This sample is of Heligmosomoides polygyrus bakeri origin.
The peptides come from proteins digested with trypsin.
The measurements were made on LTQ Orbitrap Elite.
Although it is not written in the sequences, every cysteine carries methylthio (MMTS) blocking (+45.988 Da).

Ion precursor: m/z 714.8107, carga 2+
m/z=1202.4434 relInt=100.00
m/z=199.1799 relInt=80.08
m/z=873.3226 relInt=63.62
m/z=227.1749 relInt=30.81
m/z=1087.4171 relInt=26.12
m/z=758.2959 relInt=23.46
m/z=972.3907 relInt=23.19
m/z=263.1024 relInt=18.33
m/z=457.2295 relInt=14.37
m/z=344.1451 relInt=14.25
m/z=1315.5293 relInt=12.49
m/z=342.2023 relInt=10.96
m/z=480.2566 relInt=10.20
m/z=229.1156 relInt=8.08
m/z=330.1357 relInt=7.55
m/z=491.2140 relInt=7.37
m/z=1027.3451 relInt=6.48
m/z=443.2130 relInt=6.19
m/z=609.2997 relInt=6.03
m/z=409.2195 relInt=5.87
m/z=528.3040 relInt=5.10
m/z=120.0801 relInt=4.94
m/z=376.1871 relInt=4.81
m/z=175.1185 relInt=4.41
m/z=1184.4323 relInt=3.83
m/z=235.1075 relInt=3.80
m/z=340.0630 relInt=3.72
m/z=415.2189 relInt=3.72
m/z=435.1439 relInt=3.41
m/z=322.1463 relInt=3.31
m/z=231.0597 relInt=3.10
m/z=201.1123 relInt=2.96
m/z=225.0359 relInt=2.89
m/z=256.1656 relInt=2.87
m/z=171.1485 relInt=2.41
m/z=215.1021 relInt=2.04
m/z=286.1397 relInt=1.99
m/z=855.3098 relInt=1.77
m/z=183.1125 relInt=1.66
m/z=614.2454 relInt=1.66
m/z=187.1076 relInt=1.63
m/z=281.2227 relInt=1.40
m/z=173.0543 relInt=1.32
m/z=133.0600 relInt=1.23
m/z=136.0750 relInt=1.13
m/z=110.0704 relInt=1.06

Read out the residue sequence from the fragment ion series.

Precursor (2+) at m/z 714.8107: neutral mass 1427.607 Da.

y series, C-terminal residue first, counted from water plus a proton (19.018):
y1 175.1185: +156.1007 = R
y3 409.2195: +234.1010 = a gap, perhaps A + Y, or F + S, or H + P
y4 480.2566: +71.0371 = A
y5 609.2997: +129.0431 = E
y6 758.2959: +148.9962 = C(+45.99)
y7 873.3226: +115.0267 = D
y8 972.3907: +99.0681 = V
y9 1087.4171: +115.0264 = D
y10 1202.4434: +115.0263 = D
y11 1315.5293: +113.0859 = L/I
From the end of the y ladder to the whole peptide (MH+): 113.08 = L/I

In the b series, reading runs from the N-terminus and begins at a proton (1.007):
b2 227.1749: +226.1676 = possibly L/I + L/I
b3 342.2023: +115.0274 = D
b4 457.2295: +115.0272 = D

Putting the steps together: LLDDVDCEA<234.1010>R. This is not a full sequence. Read L as L or I.

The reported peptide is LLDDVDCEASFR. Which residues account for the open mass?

SF accounts for the 234.1010 gap (calc. 234.100).
Whole peptide: calculated 1427.606 Da, measured 1427.607.

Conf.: 99%
Explained peaks: 120.0801 F immonium, 175.1185 y1+, 187.1076 internal DV-CO, 199.1799 a2+, 215.1021 internal DV, 227.1749 b2+, 231.0597 internal DD, 235.1075 internal SF, 342.2023 b3+, 344.1451 internal LDD, 409.2195 y3+, 443.2130 internal LDDV, 457.2295 b4+, 480.2566 y4+, 609.2997 y5+, 758.2959 y6+, 855.3098 y7-H2O+, 873.3226 y7+, 972.3907 y8+, 1087.4171 y9+, 1184.4323 y10-H2O+, 1202.4434 y10+, 1315.5293 y11+